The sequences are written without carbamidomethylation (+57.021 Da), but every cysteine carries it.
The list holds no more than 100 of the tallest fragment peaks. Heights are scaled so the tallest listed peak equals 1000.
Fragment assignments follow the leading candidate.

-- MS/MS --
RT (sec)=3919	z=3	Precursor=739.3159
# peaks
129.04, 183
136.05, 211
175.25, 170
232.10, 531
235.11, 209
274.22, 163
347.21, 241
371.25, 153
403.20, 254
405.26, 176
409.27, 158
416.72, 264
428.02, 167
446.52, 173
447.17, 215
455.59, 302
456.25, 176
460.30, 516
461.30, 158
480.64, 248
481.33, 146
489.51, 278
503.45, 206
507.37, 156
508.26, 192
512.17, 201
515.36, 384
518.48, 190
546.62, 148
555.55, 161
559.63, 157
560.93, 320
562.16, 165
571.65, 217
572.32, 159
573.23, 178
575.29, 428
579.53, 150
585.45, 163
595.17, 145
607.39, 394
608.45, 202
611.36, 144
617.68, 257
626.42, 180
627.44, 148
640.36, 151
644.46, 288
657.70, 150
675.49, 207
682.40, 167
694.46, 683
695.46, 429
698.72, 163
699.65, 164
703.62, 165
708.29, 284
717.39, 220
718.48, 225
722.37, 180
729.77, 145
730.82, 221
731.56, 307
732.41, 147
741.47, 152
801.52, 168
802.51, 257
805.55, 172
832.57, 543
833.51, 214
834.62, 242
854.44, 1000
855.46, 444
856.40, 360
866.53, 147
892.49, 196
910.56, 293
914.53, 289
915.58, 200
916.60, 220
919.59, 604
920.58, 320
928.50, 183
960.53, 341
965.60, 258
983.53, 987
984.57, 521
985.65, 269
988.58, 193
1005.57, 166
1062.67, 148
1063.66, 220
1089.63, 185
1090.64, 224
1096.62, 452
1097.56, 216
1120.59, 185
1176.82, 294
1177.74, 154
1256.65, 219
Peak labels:
- 175.25: y1
- 232.10: y2
- 347.21: y3
- 416.72: b8++
- 460.30: y4
- 461.30: y4 isotope
- 560.93: b10++
- 575.29: b6
- 607.39: y5
- 608.45: y5 isotope
- 694.46: y6
- 805.55: b14++
- 854.44: y7
- 855.46: y7 isotope
- 960.53: b9
- 983.53: y8
- 984.57: y8 isotope
- 1096.62: y9
- 1097.56: y9 isotope
- 1120.59: b10
- 1256.65: y10
Proposed sequence: DPHPAGPCQCLECSFLDGR - 99%
Mass error: +0.6 ppm | Bond coverage: 12 of 18 | From protein: Uncharacterized protein (TGME49_246590, S8EV55) | Taxon: Toxoplasma gondii | Precursor neutral mass: 2214.926 Da

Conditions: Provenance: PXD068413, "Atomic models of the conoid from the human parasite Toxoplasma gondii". Derived from Toxoplasma gondii. Peptides were generated by digestion with trypsin. The instrument in this experiment was Orbitrap Eclipse. MS2 resolution: low (0.5 m/z tolerance).